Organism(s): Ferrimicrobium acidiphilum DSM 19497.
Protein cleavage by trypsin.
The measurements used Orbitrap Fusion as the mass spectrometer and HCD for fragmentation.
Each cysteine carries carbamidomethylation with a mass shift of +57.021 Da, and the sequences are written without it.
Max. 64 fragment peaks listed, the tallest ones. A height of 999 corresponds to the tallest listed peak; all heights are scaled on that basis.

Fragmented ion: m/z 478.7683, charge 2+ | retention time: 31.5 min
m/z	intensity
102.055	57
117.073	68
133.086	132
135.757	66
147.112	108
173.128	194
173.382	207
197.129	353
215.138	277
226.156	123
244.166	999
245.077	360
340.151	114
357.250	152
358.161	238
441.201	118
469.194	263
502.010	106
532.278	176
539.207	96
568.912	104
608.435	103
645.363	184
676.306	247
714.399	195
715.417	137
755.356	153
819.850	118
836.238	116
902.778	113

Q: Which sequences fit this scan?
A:
1) ELDELIPK (very strong)

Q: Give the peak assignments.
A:
mz,ion
147.112,y1
244.166,y2
357.250,y3
714.399,y6
358.161,b3
226.156,y2-H2O
340.151,b3-H2O
469.194,b4-H2O
102.055,a1
215.138,a2
245.077,DE internal

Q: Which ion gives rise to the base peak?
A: m/z 244.166 = y2; the last 2 residues (PK), charge 1+.

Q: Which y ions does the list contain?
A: y1, y2, y3 and y6.

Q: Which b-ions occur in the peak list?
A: b3.